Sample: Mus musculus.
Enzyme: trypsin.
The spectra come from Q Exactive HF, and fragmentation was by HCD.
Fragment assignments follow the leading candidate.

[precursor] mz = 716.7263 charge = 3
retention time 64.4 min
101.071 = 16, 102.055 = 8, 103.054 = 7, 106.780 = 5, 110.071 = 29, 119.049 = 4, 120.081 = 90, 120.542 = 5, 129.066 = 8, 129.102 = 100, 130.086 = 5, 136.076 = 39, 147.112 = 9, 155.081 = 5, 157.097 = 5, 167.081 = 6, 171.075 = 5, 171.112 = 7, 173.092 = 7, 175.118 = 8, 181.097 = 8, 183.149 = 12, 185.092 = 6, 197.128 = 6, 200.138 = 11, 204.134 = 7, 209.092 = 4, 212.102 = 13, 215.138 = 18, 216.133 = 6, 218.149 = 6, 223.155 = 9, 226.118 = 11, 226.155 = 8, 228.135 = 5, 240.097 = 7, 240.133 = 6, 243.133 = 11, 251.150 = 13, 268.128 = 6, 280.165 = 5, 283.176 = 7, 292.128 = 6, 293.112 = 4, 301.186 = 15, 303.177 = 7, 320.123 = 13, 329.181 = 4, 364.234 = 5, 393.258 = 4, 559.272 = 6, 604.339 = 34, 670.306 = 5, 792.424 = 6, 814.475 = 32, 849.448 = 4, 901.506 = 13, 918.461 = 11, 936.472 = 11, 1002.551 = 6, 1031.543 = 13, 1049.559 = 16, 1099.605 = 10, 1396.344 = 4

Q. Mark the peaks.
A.
  102.06 E immonium
  110.07 H immonium
  175.12 y(1)
  215.14 a(2)
  243.13 b(2)
  329.18 internal GSIA
  604.34 y(6)
  792.42 b(7)
  814.48 y(8)
  849.45 b(8)
  901.51 y(9)
  918.46 b(9)-H2O
  936.47 b(9)
  1002.55 y(10)
  1031.54 b(10)-H2O
  1049.56 b(10)
  1099.61 y(11)

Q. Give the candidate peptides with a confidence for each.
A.
  LELGLHEGSLPTSPLGSIATR | 99%